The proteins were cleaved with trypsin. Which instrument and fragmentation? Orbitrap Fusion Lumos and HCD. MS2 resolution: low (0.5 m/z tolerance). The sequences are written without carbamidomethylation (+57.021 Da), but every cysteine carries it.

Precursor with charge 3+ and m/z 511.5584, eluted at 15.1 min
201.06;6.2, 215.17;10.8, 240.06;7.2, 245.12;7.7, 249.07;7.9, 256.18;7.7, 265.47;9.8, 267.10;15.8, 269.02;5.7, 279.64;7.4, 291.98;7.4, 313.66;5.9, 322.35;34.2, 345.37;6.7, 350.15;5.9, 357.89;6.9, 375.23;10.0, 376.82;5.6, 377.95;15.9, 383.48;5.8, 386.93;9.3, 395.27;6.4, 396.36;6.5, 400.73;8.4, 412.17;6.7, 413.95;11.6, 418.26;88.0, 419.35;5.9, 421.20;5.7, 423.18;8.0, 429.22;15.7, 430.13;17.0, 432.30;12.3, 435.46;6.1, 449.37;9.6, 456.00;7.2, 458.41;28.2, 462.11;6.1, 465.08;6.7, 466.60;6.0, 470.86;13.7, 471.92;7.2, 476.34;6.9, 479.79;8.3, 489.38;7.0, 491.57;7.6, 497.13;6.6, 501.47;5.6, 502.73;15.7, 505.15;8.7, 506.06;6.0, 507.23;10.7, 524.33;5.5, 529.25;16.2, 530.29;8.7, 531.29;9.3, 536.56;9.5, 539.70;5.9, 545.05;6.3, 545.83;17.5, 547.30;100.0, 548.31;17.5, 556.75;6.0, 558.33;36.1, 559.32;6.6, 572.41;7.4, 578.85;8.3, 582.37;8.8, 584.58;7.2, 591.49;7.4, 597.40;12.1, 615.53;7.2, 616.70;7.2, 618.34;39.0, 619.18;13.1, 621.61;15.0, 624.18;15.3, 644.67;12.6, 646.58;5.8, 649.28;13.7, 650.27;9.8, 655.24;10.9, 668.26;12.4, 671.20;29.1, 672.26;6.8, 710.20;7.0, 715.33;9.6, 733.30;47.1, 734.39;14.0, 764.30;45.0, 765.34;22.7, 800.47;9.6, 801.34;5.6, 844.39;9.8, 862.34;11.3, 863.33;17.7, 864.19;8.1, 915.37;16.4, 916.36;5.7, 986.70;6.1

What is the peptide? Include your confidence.
YQHELEDAEGRAD - high, 99%

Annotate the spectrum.
* 215.17 = b3(2+)
* 400.73 = b6(2+)
* 412.17 = b3-NH3
* 418.26 = y4
* 419.35 = y4+i
* 429.22 = b3
* 449.37 = b7-H2O(2+)
* 458.41 = b7(2+)
* 529.25 = y5-H2O
* 547.30 = y5
* 548.31 = y5+i
* 558.33 = b9(2+) or b4
* 618.34 = y6
* 619.18 = y6+i
* 621.61 = y11(2+)
* 733.30 = y7
* 734.39 = y7+i
* 800.47 = b6
* 801.34 = b6+i
* 862.34 = y8
* 915.37 = b7
* 916.36 = b7+i

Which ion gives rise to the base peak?
Assignment for m/z 547.30: y5, i.e. the last 5 residues (EGRAD), charge 1+.

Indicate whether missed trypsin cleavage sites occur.
Cleavage was missed after R11, for a total of 1.

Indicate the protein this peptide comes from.
Paramyosin (unc-15, P10567), residues 827 to 839.

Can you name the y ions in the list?
y4, y5, y6, y7, y8 and y11.